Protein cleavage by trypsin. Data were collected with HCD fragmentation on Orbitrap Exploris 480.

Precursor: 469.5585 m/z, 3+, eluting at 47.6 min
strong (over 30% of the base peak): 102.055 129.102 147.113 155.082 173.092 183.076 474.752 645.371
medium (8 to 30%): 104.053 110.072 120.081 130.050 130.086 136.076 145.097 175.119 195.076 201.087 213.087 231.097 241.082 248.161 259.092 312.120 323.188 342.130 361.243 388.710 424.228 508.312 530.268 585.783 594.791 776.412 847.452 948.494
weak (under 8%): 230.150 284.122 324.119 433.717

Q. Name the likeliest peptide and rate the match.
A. EAEETAMHFLTK (secure, 99%)

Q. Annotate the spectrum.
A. {"102.055": "a_1", "104.053": "imm. M", "110.072": "imm. H", "120.081": "imm. F", "129.102": "y_1-H2O", "130.086": "y_1-NH3", "147.113": "y_1", "173.092": "a_2", "183.076": "b_2-H2O", "201.087": "b_2", "213.087": "internal ET-H2O", "230.150": "y_2-H2O", "231.097": "internal ET", "241.082": "internal EE-H2O", "248.161": "y_2", "259.092": "internal EE", "312.120": "b_3-H2O", "323.188": "y_5^2+", "361.243": "y_3", "388.710": "y_6^2+", "424.228": "y_7^2+", "474.752": "y_8^2+", "508.312": "y_4", "530.268": "y_9-H2O^2+", "594.791": "y_10-H2O^2+", "645.371": "y_5", "776.412": "y_6", "847.452": "y_7", "948.494": "y_8"}

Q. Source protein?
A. L-aspartate ABC transporter ATP-binding protein / L-glutamine ABC transporter ATP-binding protein / L-glutamate ABC transporter ATP-binding protein / L-asparagine ABC transporter ATP-binding protein (Pden_0796, A1B064), residues 127 to 138.